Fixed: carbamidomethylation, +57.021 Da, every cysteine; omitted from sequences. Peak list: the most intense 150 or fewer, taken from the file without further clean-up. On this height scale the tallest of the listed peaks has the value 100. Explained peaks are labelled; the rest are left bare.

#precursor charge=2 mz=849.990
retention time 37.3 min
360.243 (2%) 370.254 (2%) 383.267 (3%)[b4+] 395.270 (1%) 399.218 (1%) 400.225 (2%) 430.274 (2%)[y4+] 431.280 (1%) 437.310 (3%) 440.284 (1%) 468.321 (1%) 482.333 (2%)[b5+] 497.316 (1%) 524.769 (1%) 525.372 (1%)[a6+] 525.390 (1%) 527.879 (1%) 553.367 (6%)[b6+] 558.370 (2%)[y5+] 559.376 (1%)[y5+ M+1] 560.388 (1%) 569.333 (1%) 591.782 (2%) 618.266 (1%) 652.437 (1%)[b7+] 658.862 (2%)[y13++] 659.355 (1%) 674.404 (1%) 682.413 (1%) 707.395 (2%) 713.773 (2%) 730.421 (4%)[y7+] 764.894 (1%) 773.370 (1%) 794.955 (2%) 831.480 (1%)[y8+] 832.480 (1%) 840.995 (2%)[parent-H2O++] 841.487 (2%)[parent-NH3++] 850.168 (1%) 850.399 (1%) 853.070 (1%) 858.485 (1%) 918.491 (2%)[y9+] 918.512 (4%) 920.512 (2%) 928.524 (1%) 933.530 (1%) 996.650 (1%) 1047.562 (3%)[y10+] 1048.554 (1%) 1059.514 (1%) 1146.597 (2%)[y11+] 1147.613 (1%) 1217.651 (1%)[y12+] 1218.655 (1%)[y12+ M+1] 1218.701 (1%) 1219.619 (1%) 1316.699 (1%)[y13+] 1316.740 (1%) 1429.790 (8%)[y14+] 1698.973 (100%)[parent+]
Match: IGVLVAVESTGDKAALR [confident]
Molecular formula: C74H131N21O24
Calculated monoisotopic mass: 1697.9676 Da
Share of listed intensity explained: 74%

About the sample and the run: Species sampled: Caulobacter vibrioides NA1000. Experimental condition: strain: NA1000; medium: PYE. Proteins were subjected to digestion with trypsin. The measurements were made on timsTOF Pro.